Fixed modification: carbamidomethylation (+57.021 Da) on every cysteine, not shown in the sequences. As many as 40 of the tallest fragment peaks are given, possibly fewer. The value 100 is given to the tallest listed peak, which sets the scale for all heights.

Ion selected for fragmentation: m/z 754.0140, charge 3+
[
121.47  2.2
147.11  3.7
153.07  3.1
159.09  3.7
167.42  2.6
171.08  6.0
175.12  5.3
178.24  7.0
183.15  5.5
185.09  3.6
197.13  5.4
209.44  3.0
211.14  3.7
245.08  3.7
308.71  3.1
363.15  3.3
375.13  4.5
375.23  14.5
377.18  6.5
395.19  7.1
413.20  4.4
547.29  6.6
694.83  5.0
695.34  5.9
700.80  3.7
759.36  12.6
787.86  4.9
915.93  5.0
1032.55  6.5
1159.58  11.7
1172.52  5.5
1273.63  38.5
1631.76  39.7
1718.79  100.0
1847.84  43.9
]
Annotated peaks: 175.12 y1 +R; 375.23 y3 +LS; 547.29 y5 +GD; 759.36 y7 +PD; 1159.58 y10 +PFR; 1273.63 y11 +N; 694.83 y12^2 +D; 787.86 y13^2 +W; 1631.76 y14 +G; 1718.79 y15 +S; 1847.84 y16 +E; 413.20 b4; 395.19 b4-18; 197.13 a2; 159.09 immonium W; 695.34 y12^2 M+1
Proposed peptides:
1) (-17.03)-QISTESGWDNPFRPDGDLSR, almost certain, 99%
Mods: cyclisation to pyroglutamate on the N-terminus
Molecular formula: C97H142N28O35
Intensity explained: 79%
Backbone bonds with an ion: 11 of 19
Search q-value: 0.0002
Measured neutral mass: 2259.020 Da

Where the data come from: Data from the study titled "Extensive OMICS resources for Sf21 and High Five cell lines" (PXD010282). Species listed for the study: Spodoptera frugiperda and Trichoplusia ni. Recorded for this sample: strain: High Five; material: cells; extract: tryptic peptides, high pH reversed-phase prefractionated; method: MaxQuant Andromeda peak list, HCD FTMS. The digesting enzyme was trypsin. Charge deconvolution was applied to those fragments whose charge was readable.